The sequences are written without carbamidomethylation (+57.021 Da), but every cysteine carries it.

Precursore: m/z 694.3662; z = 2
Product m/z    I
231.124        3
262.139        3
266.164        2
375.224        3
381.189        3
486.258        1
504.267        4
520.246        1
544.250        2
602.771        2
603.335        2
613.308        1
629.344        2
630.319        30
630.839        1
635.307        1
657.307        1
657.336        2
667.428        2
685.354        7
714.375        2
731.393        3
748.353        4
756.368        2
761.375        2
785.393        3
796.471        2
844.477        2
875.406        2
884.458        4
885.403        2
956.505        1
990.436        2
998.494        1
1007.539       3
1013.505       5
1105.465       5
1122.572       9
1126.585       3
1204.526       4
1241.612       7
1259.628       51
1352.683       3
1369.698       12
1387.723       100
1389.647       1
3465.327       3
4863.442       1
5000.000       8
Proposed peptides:
- KHDYLQVEIDK - 50%
- KHDYIQVEIDK - 50%
I/L variants: identical fragment masses.
Observed mass: 1386.718 Da
Peak assignments for the first candidate:
262.139 → y2
266.164 → b2
375.224 → y3
381.189 → b3
486.258 → y4-H2O
504.267 → y4
544.250 → b4
603.335 → y5
629.344 → a5
630.319 → y10 2+
657.336 → b5
685.354 → precursor-H2O 2+
731.393 → y6
785.393 → b6
844.477 → y7
884.458 → b7
1007.539 → y8
1013.505 → b8
1122.572 → y9
1126.585 → b9
1241.612 → b10
1259.628 → y10
1387.723 → precursor

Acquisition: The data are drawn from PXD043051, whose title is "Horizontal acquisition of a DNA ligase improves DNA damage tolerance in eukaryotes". Species: Adineta vaga. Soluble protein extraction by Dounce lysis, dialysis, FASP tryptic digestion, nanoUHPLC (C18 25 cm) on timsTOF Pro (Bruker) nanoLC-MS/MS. Recorded for this sample: material: whole animal soluble protein extract. Protein cleavage by trypsin. Instrument used: timsTOF Pro.